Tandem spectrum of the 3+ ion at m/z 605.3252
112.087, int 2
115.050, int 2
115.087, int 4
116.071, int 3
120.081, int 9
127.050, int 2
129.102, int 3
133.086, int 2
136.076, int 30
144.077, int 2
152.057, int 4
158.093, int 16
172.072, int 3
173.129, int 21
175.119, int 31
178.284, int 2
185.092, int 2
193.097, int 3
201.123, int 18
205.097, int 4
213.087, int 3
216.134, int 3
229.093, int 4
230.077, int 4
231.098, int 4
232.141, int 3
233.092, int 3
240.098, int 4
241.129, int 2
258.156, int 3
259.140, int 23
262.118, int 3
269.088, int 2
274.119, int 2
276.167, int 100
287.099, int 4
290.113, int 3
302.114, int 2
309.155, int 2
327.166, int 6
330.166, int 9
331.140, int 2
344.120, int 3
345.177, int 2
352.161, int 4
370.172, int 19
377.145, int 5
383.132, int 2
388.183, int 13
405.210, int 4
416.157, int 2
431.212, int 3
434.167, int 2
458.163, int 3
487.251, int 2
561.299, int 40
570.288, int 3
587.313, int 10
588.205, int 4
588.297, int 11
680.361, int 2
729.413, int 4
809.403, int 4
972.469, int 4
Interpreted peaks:
| m/z | ion |
|---|---|
| 129.10 | y(1)-H2O |
| 136.08 | immonium Y |
| 216.13 | b(2) |
| 405.21 | y(6) 2+ |
| 680.36 | y(5) |
| 729.41 | b(7) |
| 809.40 | y(6) |
| 972.47 | y(7) |
Peptide: SKLSLAEIYEQEYLK - good, 90%
Modifications: none | Monoisotopic mass: 1812.9509 Da | Error: +1.6 ppm | Share of listed intensity explained: 11% | Backbone bonds with an ion: 5 of 14 | Protein match: U3 small nucleolar ribonucleoprotein protein MPP10 (Mphosph10, Q810V0) | Species: Mus musculus

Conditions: This one is from Mus musculus. Enzyme used for proteolysis: trypsin. Which instrument and fragmentation? LTQ Orbitrap and HCD.